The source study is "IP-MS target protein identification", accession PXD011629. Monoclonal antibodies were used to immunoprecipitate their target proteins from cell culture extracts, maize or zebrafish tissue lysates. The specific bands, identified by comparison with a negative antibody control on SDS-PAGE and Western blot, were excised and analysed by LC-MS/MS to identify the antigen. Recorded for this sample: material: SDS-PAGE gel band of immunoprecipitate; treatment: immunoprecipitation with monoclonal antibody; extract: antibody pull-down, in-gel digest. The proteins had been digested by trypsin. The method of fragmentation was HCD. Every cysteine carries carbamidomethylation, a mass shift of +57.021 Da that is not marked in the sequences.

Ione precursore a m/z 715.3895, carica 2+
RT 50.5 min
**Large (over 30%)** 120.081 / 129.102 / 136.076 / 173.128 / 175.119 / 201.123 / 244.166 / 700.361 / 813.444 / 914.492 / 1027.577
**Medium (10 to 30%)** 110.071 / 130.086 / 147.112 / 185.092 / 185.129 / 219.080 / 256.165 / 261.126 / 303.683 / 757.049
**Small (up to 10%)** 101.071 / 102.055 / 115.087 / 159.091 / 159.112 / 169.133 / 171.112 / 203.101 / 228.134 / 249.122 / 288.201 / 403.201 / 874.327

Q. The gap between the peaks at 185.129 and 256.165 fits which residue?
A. Peak-to-peak difference 71.036; matches alanine (A), residue mass 71.037.

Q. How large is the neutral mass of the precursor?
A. From (m/z − 1.00728) × 2 we get 1428.764 Da.

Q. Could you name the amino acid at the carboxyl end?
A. Arginine, symbol R.

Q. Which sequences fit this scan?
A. {"LAAM[Oxidation]LTLPEDLAR": 0.99}

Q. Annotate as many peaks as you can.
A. 700.361 (y6), 914.492 (y8), 175.119 (y1), 1027.577 (y9), 813.444 (y7), 185.129 (b2), 256.165 (b3), 102.055 (immonium E), 403.201 (b4)

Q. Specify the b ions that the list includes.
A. b2, b3 and b4.

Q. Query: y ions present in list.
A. y1, y6, y7, y8 and y9.

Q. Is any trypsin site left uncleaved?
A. No, none.

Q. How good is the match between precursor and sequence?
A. The computed m/z is 715.3896; the error is therefore -0.1 ppm.